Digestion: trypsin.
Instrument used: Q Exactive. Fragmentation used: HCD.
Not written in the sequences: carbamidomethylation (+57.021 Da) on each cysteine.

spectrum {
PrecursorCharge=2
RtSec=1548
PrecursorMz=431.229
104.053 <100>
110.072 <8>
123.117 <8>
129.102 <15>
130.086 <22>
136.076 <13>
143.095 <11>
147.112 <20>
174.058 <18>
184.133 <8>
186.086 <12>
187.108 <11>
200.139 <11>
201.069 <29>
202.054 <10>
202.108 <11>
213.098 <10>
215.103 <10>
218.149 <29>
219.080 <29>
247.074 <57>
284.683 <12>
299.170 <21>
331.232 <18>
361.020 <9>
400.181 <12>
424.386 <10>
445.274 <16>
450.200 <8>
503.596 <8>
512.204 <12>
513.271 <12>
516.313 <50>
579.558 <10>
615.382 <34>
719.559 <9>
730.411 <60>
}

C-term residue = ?
K, lysine.

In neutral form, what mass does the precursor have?
860.443 Da, i.e. (m/z − 1.00728) × 2.

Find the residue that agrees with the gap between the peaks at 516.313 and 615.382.
Gap of 99.069 observed, consistent with residue mass 99.068 for valine (V).

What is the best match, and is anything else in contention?
1) MDVANLAK (confidence 99%)

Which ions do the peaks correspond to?
104.053 immonium M
129.102 y(1)-H2O
130.086 y(1)-NH3
147.112 y(1)
186.086 internal AN
187.108 internal DV-CO
200.139 y(2)-H2O
215.103 internal DV
218.149 y(2)
219.080 a(2)
247.074 b(2)
299.170 internal ANL
331.232 y(3)
400.181 internal DVAN
445.274 y(4)
516.313 y(5)
615.382 y(6)
730.411 y(7)

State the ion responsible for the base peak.
The identity of the m/z 104.053 peak is immonium M: the immonium ion of methionine.

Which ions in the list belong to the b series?
b2.